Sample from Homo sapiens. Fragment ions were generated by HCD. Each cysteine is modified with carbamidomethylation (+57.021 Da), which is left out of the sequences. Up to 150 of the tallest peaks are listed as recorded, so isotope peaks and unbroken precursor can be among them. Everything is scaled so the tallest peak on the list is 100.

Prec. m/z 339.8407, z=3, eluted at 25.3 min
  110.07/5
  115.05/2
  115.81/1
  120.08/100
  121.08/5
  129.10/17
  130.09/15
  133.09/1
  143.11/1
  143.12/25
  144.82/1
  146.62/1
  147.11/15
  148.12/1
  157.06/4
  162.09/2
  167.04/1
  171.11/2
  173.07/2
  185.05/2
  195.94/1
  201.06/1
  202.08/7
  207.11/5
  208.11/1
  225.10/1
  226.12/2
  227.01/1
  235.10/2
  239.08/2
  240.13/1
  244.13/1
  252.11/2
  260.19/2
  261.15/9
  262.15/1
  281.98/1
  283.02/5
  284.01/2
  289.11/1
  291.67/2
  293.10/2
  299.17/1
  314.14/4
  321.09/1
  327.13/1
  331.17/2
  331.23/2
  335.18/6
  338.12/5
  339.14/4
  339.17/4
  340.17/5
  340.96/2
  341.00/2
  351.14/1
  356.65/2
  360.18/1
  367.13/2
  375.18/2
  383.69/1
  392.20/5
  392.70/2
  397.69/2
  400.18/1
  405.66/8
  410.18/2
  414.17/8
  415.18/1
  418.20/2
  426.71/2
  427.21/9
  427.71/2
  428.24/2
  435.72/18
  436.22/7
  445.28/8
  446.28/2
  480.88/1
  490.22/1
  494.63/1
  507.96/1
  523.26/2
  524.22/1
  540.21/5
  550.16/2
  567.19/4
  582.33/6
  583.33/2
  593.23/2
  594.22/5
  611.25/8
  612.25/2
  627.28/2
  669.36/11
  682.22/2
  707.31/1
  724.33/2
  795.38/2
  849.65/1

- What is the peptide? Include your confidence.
  FSNSHNALK (confident)

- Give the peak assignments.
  [(147.11, "y1+"), (260.19, "y2+"), (331.23, "y3+"), (445.28, "y4+"), (582.33, "y5+"), (291.67, "y5++"), (669.36, "y6+"), (335.18, "y6++"), (392.20, "y7++"), (435.72, "y8++"), (235.10, "b2+"), (129.10, "y1-H2O+"), (130.09, "y1-NH3+"), (428.24, "y4-NH3+"), (383.69, "y7-NH3++"), (426.71, "y8-H2O++"), (427.21, "y8-NH3++"), (207.11, "a2+"), (202.08, "int. SN"), (225.10, "int. SH"), (252.11, "int. HN"), (289.11, "int. SNS"), (299.17, "int. NAL"), (339.14, "int. NSH"), (410.18, "int. SHNA"), (110.07, "imm(H)"), (120.08, "imm(F)"), (121.08, "imm(F) iso1"), (148.12, "y1+ iso1"), (208.11, "a2+ iso1"), (392.70, "y7++ iso1"), (427.71, "y8-NH3++ iso1"), (436.22, "y8++ iso1"), (446.28, "y4+ iso1"), (583.33, "y5+ iso1")]

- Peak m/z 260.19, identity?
  Assignment for m/z 260.19: y2+, i.e. the last 2 residues (LK), charge 1+.

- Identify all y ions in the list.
  y1, y2, y3, y4, y5, y6, y7 and y8.

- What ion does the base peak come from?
  m/z 120.08 = imm(F); the immonium ion of phenylalanine.

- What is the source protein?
  Creatine kinase B-type (CKB, P12277), residues 3 to 11.